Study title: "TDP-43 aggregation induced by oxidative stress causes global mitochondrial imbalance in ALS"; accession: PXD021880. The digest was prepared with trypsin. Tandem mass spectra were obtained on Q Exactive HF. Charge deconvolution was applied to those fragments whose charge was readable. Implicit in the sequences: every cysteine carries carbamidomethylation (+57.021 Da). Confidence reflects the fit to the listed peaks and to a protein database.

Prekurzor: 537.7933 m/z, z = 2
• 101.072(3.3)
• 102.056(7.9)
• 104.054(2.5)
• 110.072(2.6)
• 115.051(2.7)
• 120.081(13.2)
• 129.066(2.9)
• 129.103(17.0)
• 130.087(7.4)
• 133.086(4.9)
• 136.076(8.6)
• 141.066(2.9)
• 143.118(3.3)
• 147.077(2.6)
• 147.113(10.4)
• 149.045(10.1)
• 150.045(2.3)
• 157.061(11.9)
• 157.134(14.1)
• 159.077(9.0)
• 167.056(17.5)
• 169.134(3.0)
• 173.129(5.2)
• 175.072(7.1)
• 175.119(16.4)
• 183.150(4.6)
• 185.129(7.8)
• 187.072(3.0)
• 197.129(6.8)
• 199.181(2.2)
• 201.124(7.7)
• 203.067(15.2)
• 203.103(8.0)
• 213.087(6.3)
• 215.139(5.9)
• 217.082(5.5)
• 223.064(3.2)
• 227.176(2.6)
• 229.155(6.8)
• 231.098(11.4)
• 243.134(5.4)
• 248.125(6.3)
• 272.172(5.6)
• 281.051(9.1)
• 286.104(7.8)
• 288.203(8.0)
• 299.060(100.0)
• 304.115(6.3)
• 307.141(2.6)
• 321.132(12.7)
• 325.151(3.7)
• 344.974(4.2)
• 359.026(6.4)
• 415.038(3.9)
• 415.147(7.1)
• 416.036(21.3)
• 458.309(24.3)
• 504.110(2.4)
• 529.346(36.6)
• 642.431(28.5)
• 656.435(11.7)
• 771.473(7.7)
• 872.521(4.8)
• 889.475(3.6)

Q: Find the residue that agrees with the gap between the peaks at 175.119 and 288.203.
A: Between the peaks lies a gap of 113.084, matching leucine or isoleucine (L/I), for which the residue mass is 113.084.

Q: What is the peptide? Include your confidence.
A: SDTELAAVLR
Probability correct: 99%
Not ruled out: none found

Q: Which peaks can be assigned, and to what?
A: 102.056 immonium E, 175.072 a2, 175.119 y1, 203.067 b2, 286.104 b3-H2O, 288.203 y2, 304.115 b3, 415.147 b4-H2O, 458.309 y4, 529.346 y5, 642.431 y6, 771.473 y7, 872.521 y8

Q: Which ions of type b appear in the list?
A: b2 and b3.

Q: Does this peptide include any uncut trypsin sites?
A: Missed cleavages: none.